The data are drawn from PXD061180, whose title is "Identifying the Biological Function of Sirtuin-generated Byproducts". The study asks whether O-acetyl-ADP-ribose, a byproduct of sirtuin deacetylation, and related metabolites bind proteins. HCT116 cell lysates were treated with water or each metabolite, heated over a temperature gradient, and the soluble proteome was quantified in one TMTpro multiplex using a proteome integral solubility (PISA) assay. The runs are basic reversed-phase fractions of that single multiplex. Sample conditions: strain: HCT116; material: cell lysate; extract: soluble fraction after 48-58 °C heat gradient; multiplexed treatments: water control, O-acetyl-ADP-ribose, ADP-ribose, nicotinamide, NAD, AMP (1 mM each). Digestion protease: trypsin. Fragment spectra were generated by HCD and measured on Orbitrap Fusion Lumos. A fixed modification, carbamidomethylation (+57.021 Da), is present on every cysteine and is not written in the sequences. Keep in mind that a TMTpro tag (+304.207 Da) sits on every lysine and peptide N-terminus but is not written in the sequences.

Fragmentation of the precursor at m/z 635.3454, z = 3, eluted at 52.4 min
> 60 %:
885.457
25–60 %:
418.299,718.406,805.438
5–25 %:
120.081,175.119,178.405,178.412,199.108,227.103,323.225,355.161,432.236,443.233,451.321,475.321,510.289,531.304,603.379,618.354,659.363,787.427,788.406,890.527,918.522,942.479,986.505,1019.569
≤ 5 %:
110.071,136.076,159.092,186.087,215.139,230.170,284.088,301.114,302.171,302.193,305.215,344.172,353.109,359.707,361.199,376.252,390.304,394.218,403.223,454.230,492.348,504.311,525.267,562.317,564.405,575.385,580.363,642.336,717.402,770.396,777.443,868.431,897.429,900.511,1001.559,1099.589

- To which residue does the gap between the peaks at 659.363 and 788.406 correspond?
  The step is 129.043; glutamate (E) has residue mass 129.043 and matches it.

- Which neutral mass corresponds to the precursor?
  With 1.00728 as the proton mass, (m/z − 1.00728) × 3 = 1903.014 Da.

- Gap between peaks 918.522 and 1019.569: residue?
  The gap amounts to 101.047; the matching residue is threonine (T) at residue mass 101.048.

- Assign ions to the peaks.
  y1+ +R	175.12
y2+ +W	361.20
y3+ +A	432.24
y4+ +V	531.30
y5+ +Q	659.36
y6+ +E	788.41
y7+ +P	885.46
y7++	443.23
y8+ +T	986.51
y9+ +L	1099.59
b1+ +L	418.30
b2+ +G	475.32
b3+ +Q	603.38
b4+ +D	718.41
b5+ +S	805.44
b6+ +L	918.52
b7+ +T	1019.57
y2-NH3+	344.17
y5-NH3+	642.34
y6-H2O+	770.40
y7-NH3+	868.43
b5-H2O+	787.43
b6-H2O+	900.51
b7-H2O+	1001.56
a1+	390.30
a3+	575.39
a5+	777.44
a6+	890.53
int(GQ)	186.09
int(TP)	199.11
int(LT)	215.14
int(PE)	227.10
int(GQD)	301.11
int(SLT)	302.17
int(PEQ)	355.16
int(PEQV)	454.23
int(PEQVA)	525.27
W immonium	159.09
cleaved tag	305.22

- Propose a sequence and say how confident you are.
  1) LGQDSLTPEQVAWR (high)